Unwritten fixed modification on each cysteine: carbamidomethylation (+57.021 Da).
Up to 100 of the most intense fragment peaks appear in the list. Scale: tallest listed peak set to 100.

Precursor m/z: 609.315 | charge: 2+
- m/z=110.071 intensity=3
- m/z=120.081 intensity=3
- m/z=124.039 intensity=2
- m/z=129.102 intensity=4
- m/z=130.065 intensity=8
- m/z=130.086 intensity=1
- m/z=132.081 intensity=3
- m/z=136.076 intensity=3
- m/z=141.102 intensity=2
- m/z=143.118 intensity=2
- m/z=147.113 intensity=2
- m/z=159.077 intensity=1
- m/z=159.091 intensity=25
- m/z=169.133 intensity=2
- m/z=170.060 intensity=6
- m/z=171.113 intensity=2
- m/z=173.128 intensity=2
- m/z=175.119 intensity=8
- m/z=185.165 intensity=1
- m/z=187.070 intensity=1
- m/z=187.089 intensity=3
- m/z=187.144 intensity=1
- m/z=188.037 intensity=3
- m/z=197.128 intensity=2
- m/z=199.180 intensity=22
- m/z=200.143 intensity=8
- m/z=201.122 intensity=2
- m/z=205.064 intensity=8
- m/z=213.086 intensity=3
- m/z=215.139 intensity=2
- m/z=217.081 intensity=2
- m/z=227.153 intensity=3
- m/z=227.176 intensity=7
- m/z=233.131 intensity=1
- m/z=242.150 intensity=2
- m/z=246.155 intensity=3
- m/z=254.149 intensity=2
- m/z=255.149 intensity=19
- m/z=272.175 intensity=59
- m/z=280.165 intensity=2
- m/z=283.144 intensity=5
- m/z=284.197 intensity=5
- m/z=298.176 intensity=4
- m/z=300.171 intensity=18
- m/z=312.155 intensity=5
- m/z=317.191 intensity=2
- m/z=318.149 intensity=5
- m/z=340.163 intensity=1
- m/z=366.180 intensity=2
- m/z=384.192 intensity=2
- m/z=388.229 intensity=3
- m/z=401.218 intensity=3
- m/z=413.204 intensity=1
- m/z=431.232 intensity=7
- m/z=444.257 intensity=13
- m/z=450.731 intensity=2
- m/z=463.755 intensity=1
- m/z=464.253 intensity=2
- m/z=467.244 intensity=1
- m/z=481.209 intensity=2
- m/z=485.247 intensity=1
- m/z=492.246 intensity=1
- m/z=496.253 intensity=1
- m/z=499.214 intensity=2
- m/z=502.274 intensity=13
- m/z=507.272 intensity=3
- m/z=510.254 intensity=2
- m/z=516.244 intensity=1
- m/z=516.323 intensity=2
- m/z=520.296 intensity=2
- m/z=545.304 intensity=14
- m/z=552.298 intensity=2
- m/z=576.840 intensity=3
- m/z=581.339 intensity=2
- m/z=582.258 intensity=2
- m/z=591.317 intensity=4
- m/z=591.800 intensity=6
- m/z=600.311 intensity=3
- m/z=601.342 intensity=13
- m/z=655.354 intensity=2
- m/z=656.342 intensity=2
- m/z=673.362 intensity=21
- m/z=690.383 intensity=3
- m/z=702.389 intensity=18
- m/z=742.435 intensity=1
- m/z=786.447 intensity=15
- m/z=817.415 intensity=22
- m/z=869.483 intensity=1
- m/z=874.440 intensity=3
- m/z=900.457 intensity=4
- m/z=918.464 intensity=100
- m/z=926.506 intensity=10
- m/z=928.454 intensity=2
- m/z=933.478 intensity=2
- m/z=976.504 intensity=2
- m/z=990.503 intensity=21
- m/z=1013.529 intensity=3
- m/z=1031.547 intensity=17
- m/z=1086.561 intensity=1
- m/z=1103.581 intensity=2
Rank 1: WLTDTVNAAAR - very strong, 99%
PTMs: none
Theoretical neutral mass: 1216.6200 Da
Intensity explained: 51%
Precursor neutral mass: 1216.615 Da
Assigned peaks: 175.119 y1 +R, 246.155 y2 +A, 317.191 y3 +A, 388.229 y4 +A, 502.274 y5 +N, 601.342 y6 +V, 702.389 y7 +T, 817.415 y8 +D, 918.464 y9 +T, 1031.547 y10 +L, 300.171 b2 +WL, 401.218 b3 +T, 516.244 b4 +D, 485.247 y5-NH3, 900.457 y9-H2O, 450.731 y9-H2O²⁺, 1013.529 y10-H2O, 507.272 y10-H2O²⁺, 272.175 a2, 600.311 prec-H2O²⁺, 173.128 int. TV-CO, 187.144 int. LT-CO, 197.128 int. LT-H2O, 201.122 int. TV, 215.139 int. LT, 217.081 int. TD, 159.091 Imm-W
Another precursor seems to contribute: LLGM[+15.9949]IQTPATR, charge 2, m/z 608.84; its peaks: 227.176 b2, 284.197 b3, 431.232 b4, 444.257 y4, 545.304 y5, 673.362 y6, 786.447 y7, 933.478 y8, 990.503 y9, 1103.581 y10

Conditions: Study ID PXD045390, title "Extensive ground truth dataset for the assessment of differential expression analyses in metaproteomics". The protease here was trypsin. Note that the data were acquired on Orbitrap Exploris 480 with HCD fragmentation.